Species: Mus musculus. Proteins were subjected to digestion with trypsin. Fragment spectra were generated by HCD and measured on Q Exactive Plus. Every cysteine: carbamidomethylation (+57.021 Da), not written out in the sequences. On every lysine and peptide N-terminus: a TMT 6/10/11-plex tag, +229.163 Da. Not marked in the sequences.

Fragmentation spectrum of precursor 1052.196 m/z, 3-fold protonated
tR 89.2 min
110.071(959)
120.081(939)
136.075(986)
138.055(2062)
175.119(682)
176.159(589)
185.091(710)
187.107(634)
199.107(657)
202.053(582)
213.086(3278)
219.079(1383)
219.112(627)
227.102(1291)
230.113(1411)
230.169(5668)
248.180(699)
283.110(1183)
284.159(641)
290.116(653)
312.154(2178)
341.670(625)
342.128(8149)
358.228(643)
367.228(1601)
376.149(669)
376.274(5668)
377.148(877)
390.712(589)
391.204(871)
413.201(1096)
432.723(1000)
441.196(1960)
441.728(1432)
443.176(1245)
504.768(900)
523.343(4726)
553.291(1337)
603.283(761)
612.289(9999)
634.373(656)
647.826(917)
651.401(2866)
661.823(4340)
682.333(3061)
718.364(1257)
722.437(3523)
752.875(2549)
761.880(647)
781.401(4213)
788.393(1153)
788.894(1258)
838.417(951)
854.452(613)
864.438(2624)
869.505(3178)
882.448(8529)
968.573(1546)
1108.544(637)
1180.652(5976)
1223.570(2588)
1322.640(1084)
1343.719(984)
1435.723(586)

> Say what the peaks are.
376.274 → y1 +K
523.343 → y2 +F
651.401 → y3 +Q
722.437 → y4 +A
869.505 → y5 +F
968.573 → y6 +V
1180.652 → y8 +PD
1343.719 → y9 +Y
367.228 → b1 +H
553.291 → b3 +GE
682.333 → b4 +E
341.670 → b4++
781.401 → b5 +V
391.204 → b5++
882.448 → b6 +T
441.728 → b6++
1108.544 → b8 +PE
1223.570 → b9 +D
612.289 → b9++
1322.640 → b10 +V
661.823 → b10++
1435.723 → b11 +L
718.364 → b11++
761.880 → b12++ +S
634.373 → y3-NH3
864.438 → b6-H2O
432.723 → b6-H2O++
603.283 → b9-H2O++
752.875 → b12-H2O++
788.393 → b13-H2O++
854.452 → a6
185.091 → int(PD-CO)
199.107 → int(TP)
213.086 → int(PD)
219.079 → int(AM[Oxidation])
219.112 → int(FA)
227.102 → int(PE)
230.113 → int(SAA)
290.116 → int(AAM[Oxidation])
312.154 → int(PDV)
342.128 → int(PED)
376.149 → int(YPD)
377.148 → int(SAAM[Oxidation])
441.196 → int(PEDV)
443.176 → int(TPED)
110.071 → immonium H
120.081 → immonium F
136.075 → immonium Y
230.169 → whole tag
788.894 → b13-H2O++ isotope

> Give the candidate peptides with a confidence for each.
HGEEVTPEDVLSAAM[Oxidation]YPDVFAQFK - 99%

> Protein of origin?
Pyruvate carboxylase, mitochondrial (Pc, Q05920), residues 998 to 1021; it is shared, with other genes numbering 1.

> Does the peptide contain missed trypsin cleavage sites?
Zero.